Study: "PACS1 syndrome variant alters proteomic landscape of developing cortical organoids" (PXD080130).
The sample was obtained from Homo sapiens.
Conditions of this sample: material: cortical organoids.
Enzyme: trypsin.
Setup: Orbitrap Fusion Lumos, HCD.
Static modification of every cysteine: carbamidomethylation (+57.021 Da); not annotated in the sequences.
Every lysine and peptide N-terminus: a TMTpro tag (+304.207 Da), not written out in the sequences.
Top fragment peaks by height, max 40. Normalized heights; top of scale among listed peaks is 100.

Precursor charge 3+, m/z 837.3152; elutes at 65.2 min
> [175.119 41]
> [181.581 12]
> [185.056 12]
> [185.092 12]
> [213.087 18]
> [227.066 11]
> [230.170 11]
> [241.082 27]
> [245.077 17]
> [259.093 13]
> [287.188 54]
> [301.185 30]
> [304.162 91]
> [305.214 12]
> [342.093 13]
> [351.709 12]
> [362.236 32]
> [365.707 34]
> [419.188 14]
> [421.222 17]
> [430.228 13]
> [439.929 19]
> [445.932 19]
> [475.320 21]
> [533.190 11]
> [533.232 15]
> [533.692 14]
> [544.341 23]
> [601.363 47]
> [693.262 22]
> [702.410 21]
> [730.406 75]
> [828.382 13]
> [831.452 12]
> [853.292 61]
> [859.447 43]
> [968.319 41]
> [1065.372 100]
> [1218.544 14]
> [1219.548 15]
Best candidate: GLS[+79.9663]GEEEDDEPDCCNDER
P(correct): 99%
Error: +0.7 ppm
Matched intensity: 74%
Backbone bonds with an ion: 11 of 17
Protein's organism: Homo sapiens
Ions assigned:
> [175.119 41] = y1
> [181.581 12] = ?
> [185.056 12] = ?
> [185.092 12] = internal-PD-CO
> [213.087 18] = internal-PD
> [227.066 11] = internal-ED-H2O
> [230.170 11] = ?
> [241.082 27] = internal-EE-H2O
> [245.077 17] = internal-ED
> [259.093 13] = internal-EE
> [287.188 54] = ?
> [301.185 30] = ?
> [304.162 91] = y2
> [305.214 12] = cleaved tag
> [342.093 13] = ?
> [351.709 12] = ?
> [362.236 32] = b1
> [365.707 34] = ?
> [419.188 14] = y3
> [421.222 17] = ?
> [430.228 13] = ?
> [439.929 19] = ?
> [445.932 19] = ?
> [475.320 21] = b2
> [533.190 11] = y8++
> [533.232 15] = y4
> [533.692 14] = y8++ iso1
> [544.341 23] = b3-H3PO4
> [601.363 47] = b4-H3PO4
> [693.262 22] = y5
> [702.410 21] = ?
> [730.406 75] = b5-H3PO4
> [828.382 13] = b5
> [831.452 12] = ?
> [853.292 61] = y6
> [859.447 43] = b6-H3PO4
> [968.319 41] = y7
> [1065.372 100] = y8
> [1218.544 14] = b9-H3PO4
> [1219.548 15] = b9-H3PO4 iso1